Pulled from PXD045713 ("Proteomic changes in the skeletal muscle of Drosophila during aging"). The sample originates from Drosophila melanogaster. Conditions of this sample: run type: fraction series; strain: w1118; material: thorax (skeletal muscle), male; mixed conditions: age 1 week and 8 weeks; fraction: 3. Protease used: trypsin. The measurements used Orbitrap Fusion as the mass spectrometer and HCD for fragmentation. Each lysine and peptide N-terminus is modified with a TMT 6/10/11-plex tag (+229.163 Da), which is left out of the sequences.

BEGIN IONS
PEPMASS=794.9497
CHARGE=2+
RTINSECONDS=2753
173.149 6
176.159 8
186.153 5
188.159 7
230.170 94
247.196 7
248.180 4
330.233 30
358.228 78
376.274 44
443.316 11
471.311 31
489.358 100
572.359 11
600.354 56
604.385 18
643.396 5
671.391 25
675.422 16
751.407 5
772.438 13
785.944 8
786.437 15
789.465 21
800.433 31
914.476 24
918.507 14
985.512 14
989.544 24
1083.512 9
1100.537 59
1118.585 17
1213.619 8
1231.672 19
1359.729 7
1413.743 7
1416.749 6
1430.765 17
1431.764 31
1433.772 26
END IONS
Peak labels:
ion	m/z
y2	489.358
intact tag	230.170
b1	358.228
b8	1100.537
b3	600.354
y1	376.274
b5	800.433
b2	471.311
a1	330.233
b4	671.391
b6	914.476
y7	989.544
y5	789.465
y9	1231.672
y3	604.385
y8	1118.585
y4	675.422
p-17^2+	786.437
y6	918.507
b7	985.512
y5-17	772.438
a3	572.359
a2	443.316
b8-17	1083.512
b9	1213.619
p-18^2+	785.944
a4	643.396
Best hit: QLEAENADLK
Confidence: 99%
Formula: C63[13C]8H119N15[15N]2O23
Backbone bonds with an ion: 9 of 9
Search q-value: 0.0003
From protein: Aluminum tubes, isoform G (alt, Q960Y8)
Position in protein: 509-518
Organism: Drosophila melanogaster